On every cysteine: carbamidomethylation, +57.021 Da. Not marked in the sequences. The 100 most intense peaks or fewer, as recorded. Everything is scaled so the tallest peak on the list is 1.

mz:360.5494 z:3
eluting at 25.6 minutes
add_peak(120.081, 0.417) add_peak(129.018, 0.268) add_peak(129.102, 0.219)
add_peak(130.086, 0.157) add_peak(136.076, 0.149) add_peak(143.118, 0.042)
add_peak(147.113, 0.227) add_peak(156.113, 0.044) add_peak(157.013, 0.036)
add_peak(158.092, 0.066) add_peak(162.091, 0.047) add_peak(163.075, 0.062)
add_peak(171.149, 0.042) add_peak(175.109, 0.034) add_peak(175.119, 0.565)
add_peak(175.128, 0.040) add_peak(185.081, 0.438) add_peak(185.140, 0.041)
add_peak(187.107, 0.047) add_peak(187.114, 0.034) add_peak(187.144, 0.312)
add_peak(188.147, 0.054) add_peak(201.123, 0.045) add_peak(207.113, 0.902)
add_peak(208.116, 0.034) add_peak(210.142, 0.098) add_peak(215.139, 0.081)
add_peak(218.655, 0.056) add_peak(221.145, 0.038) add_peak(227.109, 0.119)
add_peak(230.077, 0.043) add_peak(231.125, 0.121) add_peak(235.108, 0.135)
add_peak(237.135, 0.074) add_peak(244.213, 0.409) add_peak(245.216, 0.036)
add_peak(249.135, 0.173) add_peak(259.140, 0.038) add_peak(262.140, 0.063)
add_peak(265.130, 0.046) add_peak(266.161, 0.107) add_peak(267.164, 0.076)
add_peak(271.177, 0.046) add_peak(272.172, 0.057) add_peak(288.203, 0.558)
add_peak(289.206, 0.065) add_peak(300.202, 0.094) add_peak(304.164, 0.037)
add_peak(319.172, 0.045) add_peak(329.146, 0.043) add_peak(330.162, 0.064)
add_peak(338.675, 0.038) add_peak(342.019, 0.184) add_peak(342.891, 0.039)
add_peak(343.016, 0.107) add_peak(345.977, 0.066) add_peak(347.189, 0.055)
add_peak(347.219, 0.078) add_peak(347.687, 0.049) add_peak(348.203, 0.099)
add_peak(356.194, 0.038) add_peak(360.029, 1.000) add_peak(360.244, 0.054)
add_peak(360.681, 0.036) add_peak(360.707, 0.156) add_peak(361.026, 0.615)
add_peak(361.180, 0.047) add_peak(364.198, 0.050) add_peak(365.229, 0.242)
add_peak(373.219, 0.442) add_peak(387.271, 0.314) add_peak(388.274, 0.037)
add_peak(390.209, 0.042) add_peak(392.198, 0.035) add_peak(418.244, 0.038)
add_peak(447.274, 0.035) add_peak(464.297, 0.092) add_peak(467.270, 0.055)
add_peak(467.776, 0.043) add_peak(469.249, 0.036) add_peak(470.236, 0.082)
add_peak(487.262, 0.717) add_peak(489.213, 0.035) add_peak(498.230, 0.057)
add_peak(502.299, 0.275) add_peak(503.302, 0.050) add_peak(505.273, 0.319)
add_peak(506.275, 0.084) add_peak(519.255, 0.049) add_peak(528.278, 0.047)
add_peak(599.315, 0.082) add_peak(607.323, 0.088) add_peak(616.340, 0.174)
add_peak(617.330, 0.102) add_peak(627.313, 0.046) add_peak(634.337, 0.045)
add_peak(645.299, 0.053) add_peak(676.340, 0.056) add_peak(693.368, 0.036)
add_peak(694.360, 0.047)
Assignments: 175.119 [y1], 288.203 [y2], 387.271 [y3], 502.299 [y4], 616.340 [y5], 266.161 [b2], 365.229 [b3], 464.297 [b4], 693.368 [b6], 347.189 [b6(2+)], 158.092 [y1-17], 271.177 [y2-17], 599.315 [y5-17], 467.270 [y8-18(2+)], 249.135 [b2-17], 347.219 [b3-18], 348.203 [b3-17], 447.274 [b4-17], 676.340 [b6-17], 338.675 [b6-17(2+)], 329.146 [internal VND], 289.206 [y2 iso1], 347.687 [b6(2+) iso1], 388.274 [y3 iso1], 467.776 [y8-18(2+) iso1], 503.302 [y4 iso1]
Peptide matches:
#1 KHVVNDVIR: near certain, 99%
Modifications: none
Chemical formula: C47H82N16O13
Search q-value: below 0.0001
Taxon: Entamoeba histolytica

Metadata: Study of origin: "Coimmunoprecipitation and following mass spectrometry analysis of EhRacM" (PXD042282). The sample comes from Entamoeba histolytica HM-1:IMSS. Experimental condition: strain: HM-1:IMSS; material: trophozoites; genotype: HA-EhRacM overexpression; treatment: DSP crosslinking; medium: BIS medium; extract: anti-HA co-immunoprecipitation eluate. Digestion: trypsin. Instrument = Orbitrap Fusion Lumos.